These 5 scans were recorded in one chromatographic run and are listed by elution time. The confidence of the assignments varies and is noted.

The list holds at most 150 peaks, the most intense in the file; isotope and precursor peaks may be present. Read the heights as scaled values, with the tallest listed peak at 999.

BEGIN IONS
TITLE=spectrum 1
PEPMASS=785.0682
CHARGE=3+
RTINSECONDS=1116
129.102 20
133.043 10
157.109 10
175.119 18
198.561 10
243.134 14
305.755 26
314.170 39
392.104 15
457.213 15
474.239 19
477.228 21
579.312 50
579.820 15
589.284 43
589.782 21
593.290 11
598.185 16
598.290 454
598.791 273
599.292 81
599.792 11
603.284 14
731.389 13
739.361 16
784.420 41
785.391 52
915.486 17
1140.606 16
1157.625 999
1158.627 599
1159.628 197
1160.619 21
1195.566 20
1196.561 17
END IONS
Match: none found

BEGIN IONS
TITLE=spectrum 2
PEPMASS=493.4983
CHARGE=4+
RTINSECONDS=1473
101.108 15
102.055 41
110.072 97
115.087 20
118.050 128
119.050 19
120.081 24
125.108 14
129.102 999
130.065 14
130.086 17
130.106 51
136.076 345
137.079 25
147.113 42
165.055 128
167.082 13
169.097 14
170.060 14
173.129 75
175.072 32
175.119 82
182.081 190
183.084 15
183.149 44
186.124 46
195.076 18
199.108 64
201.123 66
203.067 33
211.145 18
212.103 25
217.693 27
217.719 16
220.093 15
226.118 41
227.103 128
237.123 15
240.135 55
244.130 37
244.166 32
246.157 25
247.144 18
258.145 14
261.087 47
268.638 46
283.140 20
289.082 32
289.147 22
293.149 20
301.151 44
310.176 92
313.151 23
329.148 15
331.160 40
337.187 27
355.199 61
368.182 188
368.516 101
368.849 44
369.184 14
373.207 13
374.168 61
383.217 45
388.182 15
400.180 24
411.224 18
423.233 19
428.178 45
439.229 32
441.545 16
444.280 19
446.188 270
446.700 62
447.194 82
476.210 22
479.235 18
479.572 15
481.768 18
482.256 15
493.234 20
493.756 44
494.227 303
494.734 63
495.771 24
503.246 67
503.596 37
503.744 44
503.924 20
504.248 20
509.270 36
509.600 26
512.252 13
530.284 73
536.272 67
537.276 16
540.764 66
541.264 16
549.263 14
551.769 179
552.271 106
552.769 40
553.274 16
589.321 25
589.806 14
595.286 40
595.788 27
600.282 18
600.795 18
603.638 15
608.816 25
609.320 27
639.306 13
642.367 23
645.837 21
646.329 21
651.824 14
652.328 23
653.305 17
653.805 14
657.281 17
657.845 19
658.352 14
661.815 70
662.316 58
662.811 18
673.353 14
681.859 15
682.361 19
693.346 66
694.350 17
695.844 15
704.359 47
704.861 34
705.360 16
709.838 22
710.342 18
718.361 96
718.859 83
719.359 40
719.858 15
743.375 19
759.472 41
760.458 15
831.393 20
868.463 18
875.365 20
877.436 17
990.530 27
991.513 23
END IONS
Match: no peptide assigned

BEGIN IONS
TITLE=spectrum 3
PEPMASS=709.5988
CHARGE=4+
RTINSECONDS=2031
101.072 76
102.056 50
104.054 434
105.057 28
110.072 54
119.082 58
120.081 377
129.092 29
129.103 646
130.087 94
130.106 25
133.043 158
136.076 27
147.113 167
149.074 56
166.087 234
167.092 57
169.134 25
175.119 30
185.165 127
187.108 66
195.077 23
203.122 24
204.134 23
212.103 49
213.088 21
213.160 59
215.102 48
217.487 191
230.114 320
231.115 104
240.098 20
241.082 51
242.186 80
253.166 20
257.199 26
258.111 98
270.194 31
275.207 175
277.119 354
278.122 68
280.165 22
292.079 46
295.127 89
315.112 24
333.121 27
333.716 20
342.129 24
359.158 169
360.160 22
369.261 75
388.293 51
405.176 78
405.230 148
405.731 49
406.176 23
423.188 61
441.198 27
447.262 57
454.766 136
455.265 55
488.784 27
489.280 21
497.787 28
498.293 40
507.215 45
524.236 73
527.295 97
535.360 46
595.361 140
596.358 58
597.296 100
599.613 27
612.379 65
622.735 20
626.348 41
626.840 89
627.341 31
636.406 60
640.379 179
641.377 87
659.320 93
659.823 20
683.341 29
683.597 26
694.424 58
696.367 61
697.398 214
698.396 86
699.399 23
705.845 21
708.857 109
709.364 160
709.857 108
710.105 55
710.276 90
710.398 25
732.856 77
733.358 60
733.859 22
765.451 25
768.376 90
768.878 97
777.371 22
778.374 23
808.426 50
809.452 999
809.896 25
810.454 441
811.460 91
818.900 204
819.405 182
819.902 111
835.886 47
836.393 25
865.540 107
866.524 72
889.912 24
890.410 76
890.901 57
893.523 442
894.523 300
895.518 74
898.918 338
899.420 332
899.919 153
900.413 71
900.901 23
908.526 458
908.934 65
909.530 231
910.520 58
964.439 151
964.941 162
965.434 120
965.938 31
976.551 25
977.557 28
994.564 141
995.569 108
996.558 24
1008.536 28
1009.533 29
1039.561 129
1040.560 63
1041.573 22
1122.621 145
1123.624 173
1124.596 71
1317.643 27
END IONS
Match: LVRPEVDVMC[+57.0215]TAFH[+57.0215]DNEETFLKK (55%); else LVRPEVDVMC[+57.0215]TAFHD[+57.0215]NEETFLKK (15%)
Matched peaks (best match):
mz,ion
147.113,y1
275.207,y2
388.293,y3
535.360,y4
636.406,y5
765.451,y6
1008.536,y8
1317.643,y10
659.320,y10(2+)
732.856,y11(2+)
768.376,y12(2+)
818.900,y13(2+)
898.918,y14(2+)
599.613,y14(3+)
964.439,y15(2+)
213.160,b2
369.261,b3
595.361,b5
694.424,b6
809.452,b7
405.230,b7(2+)
908.526,b8
454.766,b8(2+)
1039.561,b9
129.103,y1-18
130.087,y1-17
257.199,y2-18
809.896,y13-18(2+)
889.912,y14-18(2+)
890.410,y14-17(2+)
185.165,a2
187.108,int. VD-28
203.122,int. VM-28
215.102,int. VD
231.115,int. VM
242.186,int. LK
292.079,int. MC[+57.0215]
315.112,int. C[+57.0215]TA-18
333.121,int. C[+57.0215]TA
441.198,int. PEVD
102.056,imm. E
104.054,imm. M
110.072,imm. H
120.081,imm. F
133.043,imm. C(cam)
105.057,imm. M+i
130.106,y1-18+i
405.731,b7(2+)+i
455.265,b8(2+)+i
596.358,b5+i
659.823,y10(2+)+i
733.358,y11(2+)+i
733.859,y11(2+)+2i
768.878,y12(2+)+i
810.454,b7+i
811.460,b7+2i
819.405,y13(2+)+i
819.902,y13(2+)+2i
899.420,y14(2+)+i
899.919,y14(2+)+2i
909.530,b8+i
964.941,y15(2+)+i
1009.533,y8+i
1040.560,b9+i
1041.573,b9+2i

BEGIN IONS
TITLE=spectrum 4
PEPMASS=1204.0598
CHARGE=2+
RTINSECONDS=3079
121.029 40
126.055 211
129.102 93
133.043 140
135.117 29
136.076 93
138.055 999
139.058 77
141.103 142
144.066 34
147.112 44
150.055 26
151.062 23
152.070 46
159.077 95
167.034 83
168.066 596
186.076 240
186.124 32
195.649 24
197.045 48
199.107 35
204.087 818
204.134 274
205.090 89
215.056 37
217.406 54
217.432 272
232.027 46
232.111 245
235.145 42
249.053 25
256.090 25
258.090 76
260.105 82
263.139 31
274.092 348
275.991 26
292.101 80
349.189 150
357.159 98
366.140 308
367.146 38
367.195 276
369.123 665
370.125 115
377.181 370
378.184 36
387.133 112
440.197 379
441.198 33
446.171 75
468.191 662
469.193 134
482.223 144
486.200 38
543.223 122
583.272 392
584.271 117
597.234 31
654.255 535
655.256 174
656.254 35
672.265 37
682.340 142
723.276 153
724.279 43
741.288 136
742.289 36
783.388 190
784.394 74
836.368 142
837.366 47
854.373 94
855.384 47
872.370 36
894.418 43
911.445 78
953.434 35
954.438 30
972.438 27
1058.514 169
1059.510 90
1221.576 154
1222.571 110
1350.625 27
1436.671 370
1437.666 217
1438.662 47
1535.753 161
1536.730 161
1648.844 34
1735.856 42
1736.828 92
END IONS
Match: EPC[+57.0215]VE[+57.0215]SLVSQYFQTVTDYGK (75%)
Matched peaks:
mz,ion
147.112,y1
204.134,y2
367.195,y3
482.223,y4
583.272,y5
682.340,y6
783.388,y7
911.445,y8
1058.514,y9
1221.576,y10
1436.671,y12
1735.856,y15
387.133,b3
486.200,b4
672.265,b5
129.102,y1-18
186.124,y2-18
349.189,y3-18
894.418,y8-17
369.123,b3-18
468.191,b4-18
654.255,b5-18
741.288,b6-18
854.373,b7-18
953.434,b8-18
199.107,a2
232.111,int. C[+57.0215]V-28
258.090,int. PC[+57.0215]
260.105,int. C[+57.0215]V
357.159,int. PC[+57.0215]V
377.181,int. FQT
446.171,int. C[+57.0215]VE[+57.0215]
543.223,int. PC[+57.0215]VE[+57.0215]
133.043,imm. C(cam)
136.076,imm. Y
370.125,b3-18+i
378.184,int. FQT+i
469.193,b4-18+i
584.271,y5+i
655.256,b5-18+i
656.254,b5-18+2i
742.289,b6-18+i
784.394,y7+i
855.384,b7-18+i
954.438,b8-18+i
1059.510,y9+i
1222.571,y10+i
1437.666,y12+i
1438.662,y12+2i

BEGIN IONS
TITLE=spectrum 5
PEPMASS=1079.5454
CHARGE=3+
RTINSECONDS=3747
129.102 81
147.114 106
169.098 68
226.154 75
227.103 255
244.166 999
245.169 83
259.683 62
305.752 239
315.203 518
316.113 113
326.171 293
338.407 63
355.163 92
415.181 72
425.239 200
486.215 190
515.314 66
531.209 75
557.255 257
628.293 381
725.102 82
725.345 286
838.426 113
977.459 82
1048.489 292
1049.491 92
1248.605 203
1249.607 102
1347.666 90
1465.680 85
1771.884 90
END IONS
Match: ADEVAAAPEQIAADIPEVVVSLAW[+31.9898]DESLAPK (85%)
Modifications: dioxidation on W24; Elemental formula: C143H226N34O51; Precursor mass error: +0.2 ppm; Share of listed intensity explained: 86%; Order taken from the database: A1-E3, E9-I15, P16-V19, S21-L22, W24-E26, S27-L28
Matched peaks:
mz,ion
147.114,y1
244.166,y2
315.203,y3
515.314,y5
977.459,y8
1048.489,y9
1248.605,y11
1347.666,y12
1771.884,y16
316.113,b3
415.181,b4
486.215,b5
557.255,b6
628.293,b7
725.345,b8
129.102,y1-18
226.154,y2-18
169.098,int. AP
227.103,int. PE
326.171,int. DIP
425.239,int. PEVV
245.169,y2+i
1049.491,y9+i
1249.607,y11+i

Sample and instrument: The sample was sourced from Homo sapiens. The study characterises the protein composition of HDL particles isolated from plasma of non-diabetic hemodialysis patients and compares it with HDL from healthy potential kidney donors. Label-free quantification identifies HDL proteins that are more or less abundant in hemodialysis patients. Digested with trypsin. The spectra were recorded on Q Exactive.